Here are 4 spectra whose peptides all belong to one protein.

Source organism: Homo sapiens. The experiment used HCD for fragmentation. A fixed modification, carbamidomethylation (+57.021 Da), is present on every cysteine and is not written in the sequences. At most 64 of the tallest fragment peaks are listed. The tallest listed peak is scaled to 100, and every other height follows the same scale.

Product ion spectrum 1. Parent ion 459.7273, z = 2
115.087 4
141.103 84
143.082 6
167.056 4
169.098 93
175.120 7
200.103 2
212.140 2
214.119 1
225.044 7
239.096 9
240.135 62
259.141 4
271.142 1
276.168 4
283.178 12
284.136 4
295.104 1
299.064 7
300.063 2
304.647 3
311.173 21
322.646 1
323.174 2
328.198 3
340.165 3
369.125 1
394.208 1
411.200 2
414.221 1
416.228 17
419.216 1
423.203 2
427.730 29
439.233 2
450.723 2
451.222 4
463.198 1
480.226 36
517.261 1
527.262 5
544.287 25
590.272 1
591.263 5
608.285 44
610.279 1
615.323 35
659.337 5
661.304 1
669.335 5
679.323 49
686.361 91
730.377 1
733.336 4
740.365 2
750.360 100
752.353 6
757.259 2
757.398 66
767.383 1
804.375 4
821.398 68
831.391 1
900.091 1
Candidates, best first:
1. PAAAQGM(ox)TR	99%
Assignments: 115.087 -> int. AA-CO | 141.103 -> a2 | 143.082 -> int. AA | 169.098 -> b2 | 175.120 -> y1 | 200.103 -> int. AQ | 212.140 -> a3 | 214.119 -> int. AAA | 240.135 -> b3 | 259.141 -> y2-NH3 | 271.142 -> int. AAQ | 276.168 -> y2 | 283.178 -> a4 | 304.647 -> y5^2 | 311.173 -> b4 | 340.165 -> y6^2 | 411.200 -> y8^2 | 416.228 -> y4-CH4SO | 423.203 -> y3 | 427.730 -> prec-CH4SO^2 | 439.233 -> b5 | 450.723 -> prec-H2O^2 | 463.198 -> y4-NH3 | 480.226 -> y4 | 544.287 -> y5-CH4SO | 590.272 -> y5-H2O | 591.263 -> y5-NH3 | 608.285 -> y5 | 615.323 -> y6-CH4SO | 679.323 -> y6 | 686.361 -> y7-CH4SO | 733.336 -> y7-NH3 | 750.360 -> y7 | 757.398 -> y8-CH4SO | 804.375 -> y8-NH3 | 821.398 -> y8

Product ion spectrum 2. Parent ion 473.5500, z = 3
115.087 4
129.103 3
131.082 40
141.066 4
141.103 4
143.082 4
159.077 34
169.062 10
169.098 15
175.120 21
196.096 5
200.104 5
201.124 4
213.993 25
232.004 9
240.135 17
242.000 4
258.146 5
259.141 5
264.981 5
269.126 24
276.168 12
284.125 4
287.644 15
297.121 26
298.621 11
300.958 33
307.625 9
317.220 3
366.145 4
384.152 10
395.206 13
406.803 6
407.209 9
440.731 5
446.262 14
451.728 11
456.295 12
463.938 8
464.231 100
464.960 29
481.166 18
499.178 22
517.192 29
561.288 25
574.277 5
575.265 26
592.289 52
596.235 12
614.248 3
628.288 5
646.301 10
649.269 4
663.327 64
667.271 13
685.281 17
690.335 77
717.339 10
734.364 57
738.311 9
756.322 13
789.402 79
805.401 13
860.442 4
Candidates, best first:
1. EGGASDPAAAQGMTR	99%
Assignments: 115.087 -> int. AA-CO | 141.103 -> int. PA-CO | 143.082 -> int. AA | 159.077 -> a2 | 169.062 -> b2-H2O | 169.098 -> int. PA | 175.120 -> y1 | 200.104 -> int. AQ | 240.135 -> int. PAA | 259.141 -> y2-NH3 | 276.168 -> y2 | 284.125 -> int. DPA | 287.644 -> y5-H2O^2 | 297.121 -> b4-H2O | 384.152 -> b5-H2O | 407.209 -> y3 | 451.728 -> y9^2 | 464.231 -> y4 | 499.178 -> b6-H2O | 517.192 -> b6 | 574.277 -> y5-H2O | 575.265 -> y5-NH3 | 592.289 -> y5 | 596.235 -> b7-H2O | 614.248 -> b7 | 646.301 -> y6-NH3 | 663.327 -> y6 | 667.271 -> b8-H2O | 685.281 -> b8 | 717.339 -> y7-NH3 | 734.364 -> y7 | 738.311 -> b9-H2O | 756.322 -> b9 | 805.401 -> y8

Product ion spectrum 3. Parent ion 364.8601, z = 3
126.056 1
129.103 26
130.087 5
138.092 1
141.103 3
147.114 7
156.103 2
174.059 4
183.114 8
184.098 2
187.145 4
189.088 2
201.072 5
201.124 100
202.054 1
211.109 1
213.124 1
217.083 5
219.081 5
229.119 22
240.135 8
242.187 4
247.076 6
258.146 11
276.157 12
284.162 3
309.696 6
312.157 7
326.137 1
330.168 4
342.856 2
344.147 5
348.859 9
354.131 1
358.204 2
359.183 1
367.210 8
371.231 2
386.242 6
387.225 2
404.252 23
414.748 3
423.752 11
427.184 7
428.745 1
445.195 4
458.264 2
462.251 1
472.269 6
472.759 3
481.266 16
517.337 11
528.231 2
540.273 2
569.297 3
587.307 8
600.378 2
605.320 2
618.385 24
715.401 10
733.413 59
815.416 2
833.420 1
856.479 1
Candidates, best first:
1. MDLDTIKEK	99%
Assignments: 129.103 -> y1-H2O | 130.087 -> y1-NH3 | 147.114 -> y1 | 189.088 -> int. DT-CO | 201.124 -> int. DL-CO | 217.083 -> int. DT | 219.081 -> a2 | 229.119 -> int. DL | 242.187 -> int. IK | 247.076 -> b2 | 258.146 -> y2-H2O | 276.157 -> y2 | 309.696 -> y5^2 | 312.157 -> int. LDT-H2O | 330.168 -> int. LDT | 344.147 -> int. DLD | 358.204 -> y6-H2O^2 | 359.183 -> prec-NH3^3 | 367.210 -> y6^2 | 371.231 -> int. IKE | 386.242 -> y3-H2O | 387.225 -> y3-NH3 | 404.252 -> y3 | 414.748 -> y7-H2O^2 | 423.752 -> y7^2 | 445.195 -> int. DLDT | 458.264 -> int. DTIK | 481.266 -> y8^2 | 517.337 -> y4 | 600.378 -> y5-H2O | 618.385 -> y5 | 715.401 -> y6-H2O | 733.413 -> y6

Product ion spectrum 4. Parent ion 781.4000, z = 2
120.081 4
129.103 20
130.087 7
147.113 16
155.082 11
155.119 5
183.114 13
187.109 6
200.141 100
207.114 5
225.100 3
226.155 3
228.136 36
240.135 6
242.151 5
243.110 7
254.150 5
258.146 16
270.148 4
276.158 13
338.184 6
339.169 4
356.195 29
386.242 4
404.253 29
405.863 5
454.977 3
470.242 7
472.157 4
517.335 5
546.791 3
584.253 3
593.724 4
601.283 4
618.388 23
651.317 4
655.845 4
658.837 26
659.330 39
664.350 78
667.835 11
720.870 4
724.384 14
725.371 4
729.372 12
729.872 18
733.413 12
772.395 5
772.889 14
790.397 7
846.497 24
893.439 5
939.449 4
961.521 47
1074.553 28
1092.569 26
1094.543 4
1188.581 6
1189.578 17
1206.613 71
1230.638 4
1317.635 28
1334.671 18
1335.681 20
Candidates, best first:
1. NLQNMDLDTIKEK	99%
Assignments: 129.103 -> y1-H2O | 130.087 -> y1-NH3 | 147.113 -> y1 | 200.141 -> a2 | 228.136 -> b2 | 242.151 -> int. LQ | 243.110 -> int. QN | 258.146 -> y2-H2O | 276.158 -> y2 | 338.184 -> b3-H2O | 339.169 -> b3-NH3 | 356.195 -> b3 | 386.242 -> y3-H2O | 404.253 -> y3 | 470.242 -> b4 | 517.335 -> y4 | 546.791 -> y9^2 | 584.253 -> b5-NH3 | 601.283 -> b5 | 618.388 -> y5 | 658.837 -> y11-H2O^2 | 659.330 -> y11-NH3^2 | 667.835 -> y11^2 | 724.384 -> y12^2 | 733.413 -> y6 | 772.395 -> prec-H2O^2 | 772.889 -> prec-NH3^2 | 846.497 -> y7 | 961.521 -> y8 | 1074.553 -> y9-H2O | 1092.569 -> y9 | 1189.578 -> y10-NH3 | 1206.613 -> y10 | 1317.635 -> y11-NH3 | 1334.671 -> y11 | 1335.681 -> y11 13C

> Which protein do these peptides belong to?
Complexin-4 (CPLX4, Q7Z7G2).

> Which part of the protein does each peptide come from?
EGGASDPAAAQGMTR (28-42), PAAAQGMTR (34-42), NLQNMDLDTIKEK (129-141), MDLDTIKEK (133-141).

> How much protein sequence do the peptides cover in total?
The sequence coverage is 28 of 160 residues, equal to 18%.